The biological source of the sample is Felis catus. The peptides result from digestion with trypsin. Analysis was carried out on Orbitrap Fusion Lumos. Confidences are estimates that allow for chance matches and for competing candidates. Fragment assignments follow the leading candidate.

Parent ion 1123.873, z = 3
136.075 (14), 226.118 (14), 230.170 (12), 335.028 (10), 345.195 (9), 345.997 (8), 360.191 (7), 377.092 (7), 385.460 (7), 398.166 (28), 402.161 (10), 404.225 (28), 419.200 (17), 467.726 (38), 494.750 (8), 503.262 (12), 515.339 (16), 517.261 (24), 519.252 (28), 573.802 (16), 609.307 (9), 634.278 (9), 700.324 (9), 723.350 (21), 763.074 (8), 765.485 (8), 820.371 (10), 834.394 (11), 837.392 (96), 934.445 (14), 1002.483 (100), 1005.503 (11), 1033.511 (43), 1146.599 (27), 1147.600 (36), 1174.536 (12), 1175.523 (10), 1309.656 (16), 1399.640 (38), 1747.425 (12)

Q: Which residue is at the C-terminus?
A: That is arginine (R).

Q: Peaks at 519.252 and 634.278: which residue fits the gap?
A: It works out to 115.026, which fits aspartate (D) (residue mass 115.027).

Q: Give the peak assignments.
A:
136.075,imm Y
226.118,int. PQ
230.170,tag ion
345.195,b1
398.166,int. PQGD
402.161,int. TENG
404.225,y3
519.252,y4
609.307,b3
634.278,y5
700.324,y13²⁺
723.350,b4
820.371,b5-NH3
834.394,y7
837.392,b5
934.445,b6
1002.483,y9
1033.511,b7
1146.599,b8
1147.600,b8 isotope
1174.536,y11
1309.656,b9
1399.640,y13

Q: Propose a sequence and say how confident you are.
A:
- (tmt)-DTYNNPVIYITENGFPQGDPASLDDTQR (confident)